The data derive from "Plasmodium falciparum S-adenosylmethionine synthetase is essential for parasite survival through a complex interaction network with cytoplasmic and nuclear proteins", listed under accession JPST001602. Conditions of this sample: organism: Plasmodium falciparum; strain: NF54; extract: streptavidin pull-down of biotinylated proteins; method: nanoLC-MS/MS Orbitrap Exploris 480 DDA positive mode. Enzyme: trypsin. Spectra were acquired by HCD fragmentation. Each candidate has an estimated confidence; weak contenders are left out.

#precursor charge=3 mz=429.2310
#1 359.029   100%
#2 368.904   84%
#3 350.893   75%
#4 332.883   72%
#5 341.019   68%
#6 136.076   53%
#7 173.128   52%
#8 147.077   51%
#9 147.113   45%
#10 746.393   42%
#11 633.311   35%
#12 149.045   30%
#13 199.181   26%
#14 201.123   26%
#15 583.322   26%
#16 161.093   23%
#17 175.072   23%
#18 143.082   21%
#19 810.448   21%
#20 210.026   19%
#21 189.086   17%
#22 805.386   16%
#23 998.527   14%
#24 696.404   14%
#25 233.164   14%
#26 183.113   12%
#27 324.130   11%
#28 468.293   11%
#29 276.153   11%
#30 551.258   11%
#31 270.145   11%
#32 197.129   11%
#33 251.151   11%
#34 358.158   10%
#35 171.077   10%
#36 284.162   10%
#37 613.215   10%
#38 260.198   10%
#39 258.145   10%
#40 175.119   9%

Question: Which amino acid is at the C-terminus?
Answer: Lysine (K).

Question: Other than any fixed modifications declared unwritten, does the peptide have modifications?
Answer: No.

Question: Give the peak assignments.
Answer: 147.113: y1 +K, 260.198: y2 +I, 468.293: y4 +HA, 583.322: y5 +D, 696.404: y6 +I, 810.448: y7 +N, 998.527: y9 +ST, 175.072: b2 +SS, 270.145: b3-H2O, 147.077: a2

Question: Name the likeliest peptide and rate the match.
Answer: SSLSTNIDHAIK [very strong, 99%]

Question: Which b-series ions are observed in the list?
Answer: b2.

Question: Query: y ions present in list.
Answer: y1, y2, y4, y5, y6, y7 and y9.